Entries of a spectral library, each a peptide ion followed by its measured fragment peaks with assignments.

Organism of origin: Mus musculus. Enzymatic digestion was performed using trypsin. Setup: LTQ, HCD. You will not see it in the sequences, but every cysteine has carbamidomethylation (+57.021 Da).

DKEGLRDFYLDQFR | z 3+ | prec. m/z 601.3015
136.075   111 "Imm-Y"; 158.092   42 "y1-NH3+"; 175.119   118 "y1+"; 184.108   68;
198.123   35; 209.092   187; 226.118   241 "b2-H2O+"; 227.102   48 "b2-NH3+";
244.129   94 "b2+"; 286.139   39; 305.160   38 "y2-NH3+"; 322.187   42 "y2+";
355.160   56 "b3-H2O+"; 373.170   74 "b3+"; 407.705   29 "b7++"; 433.218   39 "y3-NH3+";
450.245   402 "y3+"; 548.774   77; 557.282   56; 562.957   57 "y13+++";
563.293   68 "y13+++ iso1"; 565.272   271 "y4+"; 571.283   49; 595.295   35 "p-H2O+++";
595.628   58 "p-NH3+++"; 630.311   31 "y9++"; 678.356   252 "y5+"; 686.853   35 "y10++";
715.363   640 "y11++"; 770.879   156 "y12-H2O++"; 779.884   999 "y12++"; 841.418   93 "y6+";
874.481   45; 961.474   29 "b8+"; 980.482   76; 987.565   35;
988.485   81 "y7+"; 1103.514   56 "y8+"; 1109.525   131; 1124.535   29 "b9+"
Confidence: confident

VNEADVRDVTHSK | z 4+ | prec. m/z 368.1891
130.086   98 "y1-NH3+"; 147.113   155 "y1+"; 155.082   141; 169.097   147;
186.106   97 "y3++"; 197.092   111 "b2-NH3+"; 199.071   126; 214.119   169 "b2+";
216.098   196 "NE-CO internal"; 216.134   115 "y2-H2O+"; 225.098   129 "HS internal"; 226.082   103 "NE-H2O internal";
234.145   517 "y2+"; 235.071   113; 239.114   111 "TH internal"; 244.093   131 "NE internal";
252.098   175; 281.077   176; 298.103   114; 314.510   420 "y8+++";
353.193   112 "y3-H2O+"; 371.204   438 "y3+"; 398.209   172; 407.214   120;
413.542   103; 421.727   219 "y7++"; 426.202   97; 432.206   121;
446.209   96; 462.256   221 "y8-H2O++"; 471.262   999 "y8++"; 472.251   281 "y4+";
519.770   201 "y9-H2O++"; 528.775   903 "y9++"; 555.289   120 "y10-H2O++"; 564.294   366 "y10++";
571.320   189 "y5+"; 628.814   113 "y11++"; 686.347   124 "y6+"; 708.379   103
Confidence: confident

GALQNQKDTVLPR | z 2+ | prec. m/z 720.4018
130.086   97; 147.113   142; 175.119   126 "y1+"; 197.103   156;
208.071   168; 225.098   999; 242.149   388 "b3+"; 243.108   141 "QN internal";
255.145   132 "y2-NH3+"; 259.176   112; 262.139   125; 272.171   530 "y2+";
354.140   303; 385.255   322 "y3+"; 484.324   85 "y4+"; 535.800   105 "y9++";
585.371   514 "y5+"; 590.825   153 "y10-H2O++"; 591.318   160 "y10-NH3++"; 599.829   136 "y10++";
656.371   197 "y11++"; 700.397   482 "y6+"; 711.888   201 "p-NH3++"; 828.492   483 "y7+";
855.431   105 "b8+"; 906.421   85; 907.420   136; 956.551   293 "y8+";
971.421   114; 1022.450   183; 1053.569   176 "y9-NH3+"; 1055.549   87 "b10+";
1070.593   705 "y9+"; 1086.452   166; 1133.479   86; 1151.490   248;
1181.627   113 "y10-NH3+"; 1197.478   84; 1198.653   211 "y10+"; 1215.489   220
Confidence: confident

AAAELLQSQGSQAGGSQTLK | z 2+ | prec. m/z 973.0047
143.081   198 "b2+"; 147.113   154 "y1+"; 201.087   325 "AE internal"; 214.118   245 "b3+";
272.124   191 "AAE internal"; 314.170   380 "AEL internal"; 315.164   130 "a4+"; 343.161   555 "b4+";
361.244   170 "y3+"; 367.197   129; 385.207   288 "AAEL internal"; 411.223   224;
428.250   260 "a5+"; 438.234   130 "b5-H2O+"; 456.245   746 "b5+"; 498.291   192;
524.307   167; 541.334   150 "a6+"; 569.329   378 "b6+"; 576.335   132 "y5+";
633.356   196 "y6+"; 690.377   653 "y7+"; 697.387   134 "b7+"; 761.414   450 "y8+";
889.473   139 "y9+"; 976.504   234 "y10+"; 1033.526   791 "y11+"; 1144.560   256 "y12-NH3+";
1161.587   193 "y12+"; 1162.589   217 "y12+ iso1"; 1231.600   164 "y13-NH3+"; 1248.617   999 "y13+";
1358.669   126 "y14-H2O+"; 1359.653   403 "y14-NH3+"; 1360.651   457 "y14-NH3+ iso1"; 1376.675   380 "y14+";
1377.677   536 "y14+ iso1"; 1489.760   286 "y15+"; 1490.761   427 "y15+ iso1"; 1603.849   122
Confidence: confident

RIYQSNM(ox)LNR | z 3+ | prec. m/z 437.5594
136.076   597 "Imm-Y"; 154.086   121; 157.108   165 "y1-H2O+"; 175.119   521 "y1+";
181.061   97; 225.171   107; 242.197   214 "a2+"; 243.145   107;
270.193   563 "b2+"; 272.135   263 "y2-NH3+"; 282.648   98; 283.140   268;
289.162   747 "y2+"; 402.246   999 "y3+"; 404.875   306; 405.260   297 "a3+";
410.551   296; 412.231   129; 416.226   89 "b3-NH3+"; 423.215   120;
433.256   958 "b3+"; 450.282   968; 457.248   134; 458.260   105;
468.257   120; 485.283   545 "y4-CH4SO+"; 533.318   227 "a4+"; 549.281   344 "y4+";
561.315   502 "b4+"; 582.299   130; 599.325   302 "y5-CH4SO+"; 630.336   265 "b5-H2O+";
648.347   332 "b5+"; 663.323   202 "y5+"; 665.373   180; 669.331   244;
686.358   360 "y6-CH4SO+"; 745.363   148 "b6-NH3+"; 750.355   142 "y6+"; 762.391   314 "b6+"
Confidence: confident

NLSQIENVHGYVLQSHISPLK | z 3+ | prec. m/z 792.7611
138.091   37; 141.102   46; 147.113   56 "y1+"; 155.118   127;
183.112   178; 200.139   999 "a2+"; 211.107   88 "b2-NH3+"; 216.097   127 "SQ internal";
228.134   388 "b2+"; 297.155   68 "b3-H2O+"; 315.166   57 "b3+"; 329.181   48 "LSQ internal";
339.166   47 "IEN-H2O internal"; 357.176   47 "IEN internal"; 357.249   201 "y3+"; 425.214   43 "b4-H2O+";
444.281   233 "y4+"; 557.365   57 "y5+"; 671.334   49; 694.423   55 "y6+";
739.908   156 "y13++"; 781.457   99 "y7+"; 808.393   61; 846.464   68 "y15++";
901.980   51 "y16-H2O++"; 909.514   78 "y8+"; 910.985   124 "y16++"; 967.527   156 "y17++";
1022.605   111 "y9+"; 1023.046   99 "y18-NH3++"; 1028.477   36; 1031.556   52 "y18++";
1066.067   40 "y19-H2O++"; 1066.564   79 "y19-NH3++"; 1075.072   395 "y19++"; 1121.667   88 "y10+";
1136.605   48; 1284.728   51 "y11+"; 1341.751   241 "y12+"; 1478.809   168 "y13+"
Confidence: confident